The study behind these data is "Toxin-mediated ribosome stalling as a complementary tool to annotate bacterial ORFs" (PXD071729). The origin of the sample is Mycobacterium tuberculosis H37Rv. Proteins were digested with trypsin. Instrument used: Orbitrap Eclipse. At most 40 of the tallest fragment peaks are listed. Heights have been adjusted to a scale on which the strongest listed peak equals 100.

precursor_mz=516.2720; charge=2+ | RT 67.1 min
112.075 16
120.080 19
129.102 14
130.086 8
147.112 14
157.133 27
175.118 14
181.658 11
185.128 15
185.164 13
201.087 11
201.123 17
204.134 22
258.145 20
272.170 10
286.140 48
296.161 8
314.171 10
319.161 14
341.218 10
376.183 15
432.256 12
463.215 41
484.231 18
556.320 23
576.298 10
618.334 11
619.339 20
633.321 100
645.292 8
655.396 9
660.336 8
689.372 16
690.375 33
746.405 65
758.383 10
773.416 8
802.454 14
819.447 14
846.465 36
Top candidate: DGLLGISGN[+0.9840]GK (firm, 98%)
PTMs: deamidation on N9
Molecular formula: C43H74N12O17
Theoretical neutral mass: 1030.5295 Da
Error: -0.0 ppm
Intensity explained: 50%
Cleavages seen: 8 of 10
Protein match: Beta sliding clamp (dnaN, P9WNU1)
Position in protein: 237-247
Species: Mycobacterium tuberculosis
Precursor neutral mass: 1030.529 Da
Labelled peaks: y1 +K = 147.11; y2 +G = 204.13; y3 +N[+0.9840] = 319.16; y4 +G = 376.18; y5 +S = 463.22; y6 +I = 576.30; y7 +G = 633.32; y8 +L = 746.41; b3 +DGL = 286.14; y1-H2O = 129.10; y1-NH3 = 130.09; a3 = 258.15; int IS = 201.12; int GLLG = 341.22